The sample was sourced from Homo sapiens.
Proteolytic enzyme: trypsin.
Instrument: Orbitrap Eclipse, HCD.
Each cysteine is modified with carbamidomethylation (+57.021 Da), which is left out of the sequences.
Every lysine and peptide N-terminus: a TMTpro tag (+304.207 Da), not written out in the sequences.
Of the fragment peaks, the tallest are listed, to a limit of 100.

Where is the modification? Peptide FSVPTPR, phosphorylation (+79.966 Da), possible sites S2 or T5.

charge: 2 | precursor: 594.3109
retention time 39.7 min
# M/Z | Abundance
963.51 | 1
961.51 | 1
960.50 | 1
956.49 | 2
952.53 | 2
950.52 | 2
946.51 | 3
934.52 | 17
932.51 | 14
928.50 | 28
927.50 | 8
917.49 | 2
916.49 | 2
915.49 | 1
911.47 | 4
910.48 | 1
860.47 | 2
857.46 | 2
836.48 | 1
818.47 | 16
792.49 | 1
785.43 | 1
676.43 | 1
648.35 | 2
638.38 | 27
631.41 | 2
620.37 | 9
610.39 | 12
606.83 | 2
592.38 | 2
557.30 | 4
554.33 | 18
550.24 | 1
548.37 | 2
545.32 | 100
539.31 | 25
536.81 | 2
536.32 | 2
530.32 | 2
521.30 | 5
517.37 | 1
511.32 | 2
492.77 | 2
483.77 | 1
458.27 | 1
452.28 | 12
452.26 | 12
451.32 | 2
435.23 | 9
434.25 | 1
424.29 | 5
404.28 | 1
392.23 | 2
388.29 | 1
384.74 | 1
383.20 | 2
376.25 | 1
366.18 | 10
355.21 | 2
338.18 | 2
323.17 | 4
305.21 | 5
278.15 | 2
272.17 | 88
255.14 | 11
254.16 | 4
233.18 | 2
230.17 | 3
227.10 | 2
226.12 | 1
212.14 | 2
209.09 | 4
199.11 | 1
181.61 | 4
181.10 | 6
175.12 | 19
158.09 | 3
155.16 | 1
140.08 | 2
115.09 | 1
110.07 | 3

On the basis of b2 at 539.31, y4 at 550.24 and b3 at 638.38, the site that fits is T5, not S2. The site is T5: FSVPT[+79.9663]PR.

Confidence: very high, 99%
Identified fragments:
158.09 y1-NH3
175.12 y1
254.16 y2-H2O
255.14 y2-NH3
272.17 y2
305.21 cleaved tag
355.21 y3-H3PO4
424.29 a1
452.26 y4-H3PO4
452.28 b1
511.32 a2
521.30 b2-H2O
539.31 b2
545.32 parent-H3PO4++
550.24 y4
610.39 a3
620.37 b3-H2O
638.38 b3
818.47 b5-H3PO4